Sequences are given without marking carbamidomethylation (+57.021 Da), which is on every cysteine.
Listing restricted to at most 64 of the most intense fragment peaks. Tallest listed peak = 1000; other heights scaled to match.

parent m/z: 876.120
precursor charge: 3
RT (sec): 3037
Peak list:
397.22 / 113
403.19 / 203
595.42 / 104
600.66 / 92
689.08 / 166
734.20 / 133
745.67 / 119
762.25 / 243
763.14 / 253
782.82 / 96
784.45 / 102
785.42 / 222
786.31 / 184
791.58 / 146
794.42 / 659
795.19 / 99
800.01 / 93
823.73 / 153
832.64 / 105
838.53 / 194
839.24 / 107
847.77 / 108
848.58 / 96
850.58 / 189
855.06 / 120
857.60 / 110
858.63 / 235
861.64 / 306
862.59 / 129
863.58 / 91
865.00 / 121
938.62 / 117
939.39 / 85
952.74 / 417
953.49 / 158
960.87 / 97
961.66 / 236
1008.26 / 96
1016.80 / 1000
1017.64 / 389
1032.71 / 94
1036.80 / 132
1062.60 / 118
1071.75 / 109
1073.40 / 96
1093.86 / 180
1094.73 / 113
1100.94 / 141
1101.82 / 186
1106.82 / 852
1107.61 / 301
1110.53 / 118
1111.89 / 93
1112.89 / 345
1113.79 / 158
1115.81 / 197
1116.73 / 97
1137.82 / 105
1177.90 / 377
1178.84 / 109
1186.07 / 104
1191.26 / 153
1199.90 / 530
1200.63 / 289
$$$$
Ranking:
#1 RMDWNTEETGRLPLGFKPTPAPL	90%
Modified residues: none
Formula: C118H184N32O34S
Calculated monoisotopic mass: 2625.3373 Da
Bonds covered: 10 of 22
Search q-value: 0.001
Source protein: Uncharacterized protein (Tb07.29K4.425, Q57VT0)
Protein's organism: Trypanosoma brucei
Measured neutral mass: 2625.338 Da
Residues whose order the peaks leave open: R1-D3, W4-E7, T9-R11, P13-L14, G15-F16, P18-T19, P20-A21, P22-L23
Peak assignments: 397.22 y4, 403.19 b3, 595.42 y6, 689.08 b11^2, 745.67 b12^2, 847.77 y16^2, 850.58 b14^2, 952.74 b16^2, 1016.80 b17^2, 1062.60 b8, 1106.82 b19-H2O^2, 1112.89 y20^2, 1115.81 b19^2, 1137.82 y11, 1199.90 b21^2

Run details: The sample under study is from Trypanosoma brucei brucei TREU927. Recorded for this sample: strain: TREU927; material: affinity-purified mitoribosomal small subunit assembly intermediate. The digestion used trypsin. Instrument for these spectra: LTQ Orbitrap Elite. Expect fragment mass errors of up to 0.5 m/z.